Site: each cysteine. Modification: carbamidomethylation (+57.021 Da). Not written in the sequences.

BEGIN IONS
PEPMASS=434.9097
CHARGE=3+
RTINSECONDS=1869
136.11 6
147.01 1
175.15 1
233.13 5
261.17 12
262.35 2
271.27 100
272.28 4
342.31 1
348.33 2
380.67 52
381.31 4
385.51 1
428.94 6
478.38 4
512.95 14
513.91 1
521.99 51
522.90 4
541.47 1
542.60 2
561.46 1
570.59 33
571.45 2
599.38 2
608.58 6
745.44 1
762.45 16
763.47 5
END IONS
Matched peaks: [(271.27, "y4++"), (478.38, "y8++"), (521.99, "y9++ +S"), (570.59, "y10++ +P"), (380.67, "y10+++"), (261.17, "b2 +YP"), (762.45, "b7"), (512.95, "y9-H2O++"), (233.13, "a2"), (763.47, "b7 isotope")]
Proposed peptides:
1) YPSVSIDLRPR (prob. 0.99)
PTMs: none | Chemical formula: C58H95N17O17 | Protein's organism: Trypanosoma brucei | Neutral mass: 1301.707 Da | Order not shown by the fragments: V4-D7, L8-R11

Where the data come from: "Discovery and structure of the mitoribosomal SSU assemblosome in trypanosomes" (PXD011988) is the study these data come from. Sample source (organism): Trypanosoma brucei brucei TREU927. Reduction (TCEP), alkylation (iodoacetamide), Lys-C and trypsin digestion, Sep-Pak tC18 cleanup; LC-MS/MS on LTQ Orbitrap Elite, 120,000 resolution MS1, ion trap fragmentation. Proteolysis: trypsin. Recorded on LTQ Orbitrap Elite. Fragment masses are of low resolution, good to about 0.5 m/z.